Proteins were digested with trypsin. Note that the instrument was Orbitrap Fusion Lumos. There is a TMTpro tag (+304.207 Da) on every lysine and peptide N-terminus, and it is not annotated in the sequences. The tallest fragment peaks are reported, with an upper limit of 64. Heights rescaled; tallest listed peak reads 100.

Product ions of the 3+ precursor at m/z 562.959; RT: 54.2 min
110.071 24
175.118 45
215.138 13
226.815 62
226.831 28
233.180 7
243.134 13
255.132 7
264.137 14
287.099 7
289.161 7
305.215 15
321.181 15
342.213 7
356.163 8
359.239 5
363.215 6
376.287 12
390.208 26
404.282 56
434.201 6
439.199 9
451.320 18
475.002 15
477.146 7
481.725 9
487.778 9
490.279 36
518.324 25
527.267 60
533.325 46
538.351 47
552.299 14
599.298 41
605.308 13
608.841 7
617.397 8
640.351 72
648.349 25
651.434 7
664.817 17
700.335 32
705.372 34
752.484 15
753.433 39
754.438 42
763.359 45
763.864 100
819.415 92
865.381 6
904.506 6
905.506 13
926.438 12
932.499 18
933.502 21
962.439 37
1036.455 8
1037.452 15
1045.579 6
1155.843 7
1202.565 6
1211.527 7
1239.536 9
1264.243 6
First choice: YTRPEMDMAIR
How sure: very high
PTMs: only the fixed ones
Formula: C66[13C]7H120N18[15N]2O21S2
Theoretical neutral mass: 1685.8554 Da
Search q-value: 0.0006
Order not fixed by the main ion series: Y1-R3, E5-M6
Explained peaks:
110.071 24 none
175.118 45 y1
215.138 13 none
226.815 62 none
226.831 28 none
233.180 7 none
243.134 13 none
255.132 7 none
264.137 14 none
287.099 7 none
289.161 7 none
305.215 15 intact tag
321.181 15 none
342.213 7 y3-NH3
356.163 8 none
359.239 5 y3
363.215 6 b3++
376.287 12 none
390.208 26 none
404.282 56 none
434.201 6 none
439.199 9 none
451.320 18 none
475.002 15 none
477.146 7 none
481.725 9 y8++
487.778 9 none
490.279 36 y4
518.324 25 none
527.267 60 none
533.325 46 none
538.351 47 none
552.299 14 none
599.298 41 b7++
605.308 13 y5
608.841 7 none
617.397 8 none
640.351 72 none
648.349 25 none
651.434 7 none
664.817 17 b8++
700.335 32 b9++
705.372 34 none
752.484 15 none
753.433 39 none
754.438 42 none
763.359 45 none
763.864 100 none
819.415 92 none
865.381 6 y7
904.506 6 none
905.506 13 none
926.438 12 none
932.499 18 none
933.502 21 b5-H2O
962.439 37 y8
1036.455 8 none
1037.452 15 none
1045.579 6 none
1155.843 7 none
1202.565 6 y10-NH3
1211.527 7 none
1239.536 9 none
1264.243 6 none